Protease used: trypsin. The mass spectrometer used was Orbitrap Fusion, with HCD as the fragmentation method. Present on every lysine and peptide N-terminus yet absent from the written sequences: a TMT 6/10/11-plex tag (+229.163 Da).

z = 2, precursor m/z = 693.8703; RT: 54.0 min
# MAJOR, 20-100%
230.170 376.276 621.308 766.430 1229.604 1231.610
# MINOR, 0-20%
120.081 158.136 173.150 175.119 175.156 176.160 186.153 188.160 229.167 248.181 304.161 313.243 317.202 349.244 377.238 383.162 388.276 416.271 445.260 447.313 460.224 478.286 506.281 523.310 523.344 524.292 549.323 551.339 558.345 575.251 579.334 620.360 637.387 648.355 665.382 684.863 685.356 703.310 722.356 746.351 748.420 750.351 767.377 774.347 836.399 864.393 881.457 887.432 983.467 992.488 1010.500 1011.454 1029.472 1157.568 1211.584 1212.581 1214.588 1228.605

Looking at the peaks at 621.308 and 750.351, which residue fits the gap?
The gap comes to 129.043. The residue that fits is glutamate (E), residue mass 129.043.

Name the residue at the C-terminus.
Lysine, written K.

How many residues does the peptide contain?
Residues: 7.

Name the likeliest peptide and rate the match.
FEDENFK
Chance of being right: 0.99

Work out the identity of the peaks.
immonium F 120.081, whole tag 230.170, a1 349.244, y1 376.276, b1 377.238, a2 478.286, b2 506.281, y2 523.344, y3-NH3 620.360, b3 621.308, y3 637.387, precursor-H2O^2 684.863, precursor-NH3^2 685.356, a4 722.356, y4-H2O 748.420, b4 750.351, y4 766.430, a5 836.399, b5 864.393, y5 881.457, a6 983.467, y6-H2O 992.488, y6 1010.500, b6 1011.454

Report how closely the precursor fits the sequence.
Calc. m/z 693.8689, error +2.0 ppm.

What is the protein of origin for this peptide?
Peptidyl-prolyl cis-trans isomerase (Dmel\CG2852, Q9W227), residues 108 to 114; the same sequence is also encoded elsewhere (other genes: 1).

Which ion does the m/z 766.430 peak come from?
The ion y4 accounts for m/z 766.430: the last 4 residues (ENFK), charge 1+.

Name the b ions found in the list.
b1, b2, b3, b4, b5 and b6.